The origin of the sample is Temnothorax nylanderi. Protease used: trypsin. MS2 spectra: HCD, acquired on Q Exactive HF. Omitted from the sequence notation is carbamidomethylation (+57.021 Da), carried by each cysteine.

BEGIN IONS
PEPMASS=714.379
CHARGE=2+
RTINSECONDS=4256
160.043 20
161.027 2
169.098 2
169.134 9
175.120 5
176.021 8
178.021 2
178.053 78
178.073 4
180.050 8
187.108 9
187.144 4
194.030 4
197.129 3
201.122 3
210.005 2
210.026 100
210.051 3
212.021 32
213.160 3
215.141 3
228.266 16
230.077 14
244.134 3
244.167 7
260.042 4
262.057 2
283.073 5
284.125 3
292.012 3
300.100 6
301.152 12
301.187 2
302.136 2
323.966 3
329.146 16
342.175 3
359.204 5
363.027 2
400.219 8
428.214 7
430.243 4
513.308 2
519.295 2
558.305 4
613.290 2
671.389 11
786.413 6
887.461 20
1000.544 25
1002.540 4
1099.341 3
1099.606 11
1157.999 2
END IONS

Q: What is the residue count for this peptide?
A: 14 residues.

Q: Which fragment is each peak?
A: 175.120 -> y1 | 230.077 -> b3 | 301.152 -> a4 | 329.146 -> b4 | 342.175 -> y3-NH3 | 359.204 -> y3 | 400.219 -> a5 | 428.214 -> b5 | 430.243 -> y4 | 558.305 -> y5 | 671.389 -> y6 | 786.413 -> y7 | 887.461 -> y8 | 1000.544 -> y9 | 1099.606 -> y10

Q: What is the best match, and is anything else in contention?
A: GGDVVLTDIQAPSR (very high, 99%)

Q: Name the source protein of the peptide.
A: Ferritin heavy chain (DBV15_05048, A0A4S2KVH5, Temnothorax longispinosus), residues 88 to 101.